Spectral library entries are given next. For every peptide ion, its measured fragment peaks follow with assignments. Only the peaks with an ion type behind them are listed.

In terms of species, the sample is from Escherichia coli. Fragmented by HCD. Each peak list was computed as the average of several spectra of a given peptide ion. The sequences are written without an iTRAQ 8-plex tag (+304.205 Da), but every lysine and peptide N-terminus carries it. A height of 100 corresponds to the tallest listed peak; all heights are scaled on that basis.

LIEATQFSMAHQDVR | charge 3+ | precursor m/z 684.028
  [101.072, 30] "imm Q"
  [102.056, 22] "imm E"
  [104.054, 15] "imm M"
  [110.072, 100] "imm H"
  [158.094, 9] "y1-NH3"
  [175.120, 49] "y1"
  [274.190, 80] "y2"
  [305.212, 26] "cleaved tag"
  [381.153, 5] "internal HQD"
  [390.301, 5] "a1"
  [418.297, 58] "b1"
  [503.386, 3] "a2"
  [517.279, 11] "y4"
  [531.382, 28] "b2"
  [654.334, 16] "y5"
  [660.427, 31] "b3"
  [725.374, 15] "y6"
  [731.468, 17] "b4"
  [814.502, 9] "b5-H2O"
  [856.415, 11] "y7"
  [943.443, 21] "y8"
  [960.571, 11] "b6"
  [1090.515, 16] "y9"
Estimated confidence: very high, 99%

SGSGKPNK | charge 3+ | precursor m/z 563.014
  [305.212, 48] "cleaved tag"
  [331.712, 24] "y3²⁺"
  [392.245, 30] "b1"
  [449.267, 9] "b2"
  [451.319, 44] "y1"
  [513.315, 43] "b5²⁺"
  [536.300, 11] "b3"
  [548.340, 7] "y2-NH3"
  [557.010, 8] "p-H2O³⁺"
  [565.365, 13] "y2"
  [575.314, 9] "b4-H2O"
  [593.322, 20] "b4"
  [610.348, 27] "b7-NH3²⁺"
  [618.865, 7] "b7²⁺"
  [645.394, 4] "y3-NH3"
  [648.401, 10] "y7²⁺"
  [662.417, 100] "y3"
Estimated confidence: very high, 99%